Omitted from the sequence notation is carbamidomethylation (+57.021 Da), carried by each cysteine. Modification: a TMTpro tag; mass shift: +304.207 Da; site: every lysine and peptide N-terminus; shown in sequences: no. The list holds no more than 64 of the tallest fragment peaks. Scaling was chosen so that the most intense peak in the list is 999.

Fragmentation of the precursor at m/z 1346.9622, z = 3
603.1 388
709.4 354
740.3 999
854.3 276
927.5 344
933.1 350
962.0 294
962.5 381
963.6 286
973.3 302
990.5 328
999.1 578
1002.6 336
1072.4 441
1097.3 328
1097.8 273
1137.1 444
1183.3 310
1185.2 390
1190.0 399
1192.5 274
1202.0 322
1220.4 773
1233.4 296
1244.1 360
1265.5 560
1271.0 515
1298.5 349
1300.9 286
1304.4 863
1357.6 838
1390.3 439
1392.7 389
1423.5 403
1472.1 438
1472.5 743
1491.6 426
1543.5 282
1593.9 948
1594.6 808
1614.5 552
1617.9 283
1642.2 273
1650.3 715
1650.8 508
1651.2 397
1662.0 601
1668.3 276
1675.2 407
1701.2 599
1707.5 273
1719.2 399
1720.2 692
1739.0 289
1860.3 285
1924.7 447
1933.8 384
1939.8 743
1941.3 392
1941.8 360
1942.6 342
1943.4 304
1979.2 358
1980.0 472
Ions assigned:
1739.0 y12
999.1 y14++ +EE
1472.1 y22++
1593.9 y24++ +PF
1650.3 y25++ +L
1707.5 y26++ +D
1192.5 y27+++ +C
740.3 b3 +CCD
1097.8 b6 +LPF
1662.0 b22++
1719.2 b23++ +D
1423.5 y21++ or b18++
Candidates:
1. CCDLPFPEQACCAEEEKLTFIN(deam)DLCGPR - 40%
2. CCDLPFPEQ(deam)ACCAEEEKLTFINDLCGPR - 15%
3. other - 45%
The site of the modification is ambiguous.
Observed mass: 4037.865 Da

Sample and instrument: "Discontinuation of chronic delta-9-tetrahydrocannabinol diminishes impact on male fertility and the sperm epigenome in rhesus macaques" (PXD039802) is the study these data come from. Sampled organism(s): Macaca mulatta. Conditions of this sample: run type: fraction series; material: seminal fluid; mixed conditions: pre-THC, moderate THC, heavy THC and post-discontinuation samples plus pooled reference. Proteins were cut into peptides with trypsin. The peptides were measured on Orbitrap Fusion. Low-resolution MS/MS; allow 0.5 m/z on fragment masses.